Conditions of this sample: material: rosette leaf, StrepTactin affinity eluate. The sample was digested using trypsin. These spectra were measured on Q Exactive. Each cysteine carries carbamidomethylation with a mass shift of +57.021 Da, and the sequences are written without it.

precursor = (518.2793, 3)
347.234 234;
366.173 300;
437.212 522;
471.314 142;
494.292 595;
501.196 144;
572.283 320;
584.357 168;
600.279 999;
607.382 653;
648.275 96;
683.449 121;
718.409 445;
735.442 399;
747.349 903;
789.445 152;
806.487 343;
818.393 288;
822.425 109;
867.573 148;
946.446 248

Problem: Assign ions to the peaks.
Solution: 347.234 -> y3, 494.292 -> y4, 607.382 -> y5, 735.442 -> y6, 806.487 -> y7, 366.173 -> b3, 437.212 -> b4, 600.279 -> b5, 747.349 -> b6, 818.393 -> b7, 946.446 -> b8, 718.409 -> y6-NH3, 789.445 -> y7-NH3, 572.283 -> a5

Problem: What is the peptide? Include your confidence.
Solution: VHEAYFAQLFLSK 99%

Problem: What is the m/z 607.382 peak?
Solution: The signal at m/z 607.382 corresponds to y5, namely the last 5 residues (LFLSK), charge 1+.

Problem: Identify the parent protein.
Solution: Bifunctional nuclease 1 (BBD1, Q9FWS6), residues 198 to 210.

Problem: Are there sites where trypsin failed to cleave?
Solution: Missed cleavages: none.